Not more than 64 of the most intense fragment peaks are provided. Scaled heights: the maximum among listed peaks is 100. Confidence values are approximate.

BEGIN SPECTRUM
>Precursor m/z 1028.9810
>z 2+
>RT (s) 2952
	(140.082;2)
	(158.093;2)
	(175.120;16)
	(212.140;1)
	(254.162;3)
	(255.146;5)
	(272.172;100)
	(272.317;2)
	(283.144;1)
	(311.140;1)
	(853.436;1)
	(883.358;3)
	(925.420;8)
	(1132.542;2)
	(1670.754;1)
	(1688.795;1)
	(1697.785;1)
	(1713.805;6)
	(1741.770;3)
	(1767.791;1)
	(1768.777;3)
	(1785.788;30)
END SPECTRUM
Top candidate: YFLNHIDQTTTWQDPR and a sodium ion in place of a proton (+21.982 Da), position not fixed by the fragments, 40%
What each peak is:
272.172  y2
1785.788  b14
175.120  y1
925.420  b7
255.146  y2-17
254.162  y2-18
1768.777  b14-17
158.093  y1-17
1132.542  y9
283.144  a2
1670.754  b13
1767.791  b14-18
311.140  b2

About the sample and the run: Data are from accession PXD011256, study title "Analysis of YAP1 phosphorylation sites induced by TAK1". Material from Homo sapiens was analysed. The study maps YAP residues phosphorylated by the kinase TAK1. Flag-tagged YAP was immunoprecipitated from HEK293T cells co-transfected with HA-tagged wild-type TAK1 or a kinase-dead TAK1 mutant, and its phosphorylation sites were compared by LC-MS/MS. Conditions of this sample: strain: HEK293T; material: cells; genotype: Flag-YAP with HA-TAK1 kinase-dead overexpression; extract: anti-Flag immunoprecipitate (YAP). Digestion protease: trypsin. MS2 spectra: HCD, acquired on LTQ Orbitrap Elite.